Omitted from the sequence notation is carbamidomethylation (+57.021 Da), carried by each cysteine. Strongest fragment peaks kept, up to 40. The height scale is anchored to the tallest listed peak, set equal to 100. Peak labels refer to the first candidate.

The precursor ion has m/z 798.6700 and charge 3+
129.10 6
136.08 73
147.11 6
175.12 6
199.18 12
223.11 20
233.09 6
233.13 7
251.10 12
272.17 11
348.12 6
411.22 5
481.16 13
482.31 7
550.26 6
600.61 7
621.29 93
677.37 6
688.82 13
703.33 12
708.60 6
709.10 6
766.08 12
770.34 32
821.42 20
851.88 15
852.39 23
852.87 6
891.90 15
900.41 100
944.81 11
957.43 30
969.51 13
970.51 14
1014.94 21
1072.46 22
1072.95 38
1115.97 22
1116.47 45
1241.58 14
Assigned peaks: y1 = 175.12, y2 = 272.17, y6 = 821.42, y6(2+) = 411.22, y8(2+) = 550.26, y10(2+) = 688.82, y11(2+) = 770.34, y12(2+) = 851.88, y13(2+) = 900.41, y14(2+) = 957.43, y15(2+) = 1014.94, y16(2+) = 1072.46, y17(2+) = 1115.97, b2 = 251.10, b4 = 481.16, y13-NH3(2+) = 891.90, b2-H2O = 233.09, b3-H2O = 348.12, a2 = 223.11, immonium Y = 136.08, y17(2+)+i = 1116.47
Proposed peptides: {"YSDDNPYYNYYDTYERPR": "99%"}
PTMs: none
Calculated monoisotopic mass: 2392.9873 Da
Precursor mass error: +0.4 ppm
Bonds covered: 12 of 17
Protein: Protein-lysine 6-oxidase (LOX, P28300)
Protein positions: 177-194
Species: Homo sapiens
Neutral mass: 2392.988 Da
Stretches of unproven order: N9-Y10, Y11-D12, T13-R16

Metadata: The sample was sourced from Homo sapiens. For digestion, trypsin was used. The peptide ions were fragmented by HCD.